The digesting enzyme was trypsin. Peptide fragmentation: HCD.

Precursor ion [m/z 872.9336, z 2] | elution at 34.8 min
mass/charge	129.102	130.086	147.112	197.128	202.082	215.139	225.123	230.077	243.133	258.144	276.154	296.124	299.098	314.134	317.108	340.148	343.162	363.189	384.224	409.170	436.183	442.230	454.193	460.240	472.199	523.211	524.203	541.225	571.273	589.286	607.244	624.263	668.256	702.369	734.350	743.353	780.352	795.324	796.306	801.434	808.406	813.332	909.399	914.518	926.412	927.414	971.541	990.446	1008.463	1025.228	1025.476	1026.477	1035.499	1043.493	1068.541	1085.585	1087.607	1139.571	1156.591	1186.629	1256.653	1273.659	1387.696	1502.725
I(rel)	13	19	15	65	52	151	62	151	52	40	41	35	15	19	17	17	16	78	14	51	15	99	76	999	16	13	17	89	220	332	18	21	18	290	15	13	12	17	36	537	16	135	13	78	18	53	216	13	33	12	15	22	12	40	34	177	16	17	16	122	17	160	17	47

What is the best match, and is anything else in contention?
ELN(deam)NSTNGIVIEPSEK
How sure: 95%

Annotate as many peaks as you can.
147.112 is y1, 276.154 is y2, 363.189 is y3, 460.240 is y4, 589.286 is y5, 702.369 is y6, 801.434 is y7, 914.518 is y8, 971.541 is y9, 1085.585 is y10, 1186.629 is y11, 1273.659 is y12, 1387.696 is y13, 1502.725 is y14, 808.406 is y15²⁺, 243.133 is b2, 472.199 is b4, 1043.493 is b10, 1156.591 is b11, 129.102 is y1-H2O, 130.086 is y1-NH3, 258.144 is y2-H2O, 442.230 is y4-H2O, 571.273 is y5-H2O, 1068.541 is y10-NH3, 1256.653 is y12-NH3, 743.353 is y14-NH3²⁺, 225.123 is b2-H2O, 340.148 is b3-H2O, 454.193 is b4-H2O, 541.225 is b5-H2O, 813.332 is b8-H2O, 926.412 is b9-H2O, 927.414 is b9-NH3, 1025.476 is b10-H2O, 1026.477 is b10-NH3, 1139.571 is b11-NH3, 215.139 is a2, 202.082 is int NS, 230.077 is int N(deam)N, 296.124 is int EPS-H2O, 299.098 is int N(deam)NS-H2O, 314.134 is int EPS, 317.108 is int N(deam)NS, 343.162 is int LN(deam)N, 384.224 is int NGIV

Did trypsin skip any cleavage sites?
No site was missed.